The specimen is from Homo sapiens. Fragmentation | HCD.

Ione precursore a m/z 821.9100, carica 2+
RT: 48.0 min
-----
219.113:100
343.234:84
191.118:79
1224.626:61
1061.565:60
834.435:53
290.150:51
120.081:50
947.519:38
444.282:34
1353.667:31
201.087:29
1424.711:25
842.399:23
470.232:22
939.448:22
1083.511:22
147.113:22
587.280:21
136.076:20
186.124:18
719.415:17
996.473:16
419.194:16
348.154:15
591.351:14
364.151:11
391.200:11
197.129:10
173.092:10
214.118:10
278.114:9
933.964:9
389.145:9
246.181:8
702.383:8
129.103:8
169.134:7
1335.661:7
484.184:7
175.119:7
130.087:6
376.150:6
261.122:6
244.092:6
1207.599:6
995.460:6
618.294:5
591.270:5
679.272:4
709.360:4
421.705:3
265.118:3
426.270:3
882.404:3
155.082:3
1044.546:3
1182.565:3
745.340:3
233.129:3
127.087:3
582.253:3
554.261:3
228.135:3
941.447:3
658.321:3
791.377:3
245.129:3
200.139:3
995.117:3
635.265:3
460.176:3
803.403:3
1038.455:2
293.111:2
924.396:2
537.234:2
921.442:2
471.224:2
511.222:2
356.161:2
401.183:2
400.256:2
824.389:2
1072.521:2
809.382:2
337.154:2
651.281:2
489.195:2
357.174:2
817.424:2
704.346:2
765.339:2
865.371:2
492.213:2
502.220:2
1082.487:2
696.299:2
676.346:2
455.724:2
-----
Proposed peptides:
1. AFAQ(deam)YNLDQFTPVK: almost certain
Molecular formula: C77H111N17O23 | Error: +1.0 ppm | Share of listed intensity explained: 76% | Bonds covered: 12 of 13 | Species: Homo sapiens | Neutral mass: 1641.805 Da | Order taken from the database: A1-F2
Matched peaks: 219.113 b2, 343.234 y3, 191.118 a2, 1224.626 y10, 1061.565 y9, 834.435 y7, 290.150 b3, 120.081 imm. F, 947.519 y8, 444.282 y4, 1353.667 y11, 201.087 AQ(deam) internal, 1424.711 y12, 147.113 y1, 136.076 imm. Y, 719.415 y6, 419.194 b4, 348.154 FAQ(deam) internal, 591.351 y5, 364.151 AQ(deam)Y internal, 391.200 a4, 197.129 PV internal, 173.092 AQ(deam)-CO internal, 278.114 YN internal, 246.181 y2, 702.383 y6-NH3, 129.103 y1-H2O, 169.134 PV-CO internal, 1335.661 y11-H2O, 130.087 y1-NH3, 244.092 DQ internal, 1207.599 y10-NH3, 679.272 b6-NH3, 265.118 Q(deam)Y-CO internal, 426.270 y4-H2O, 1044.546 y9-NH3, 582.253 b5, 554.261 a5, 228.135 NL internal, 791.377 b7-H2O, 200.139 NL-CO internal, 293.111 Q(deam)Y internal, 511.222 FAQ(deam)Y internal, 401.183 b4-H2O, 809.382 b7, 704.346 y12-NH3 2+, 696.299 b6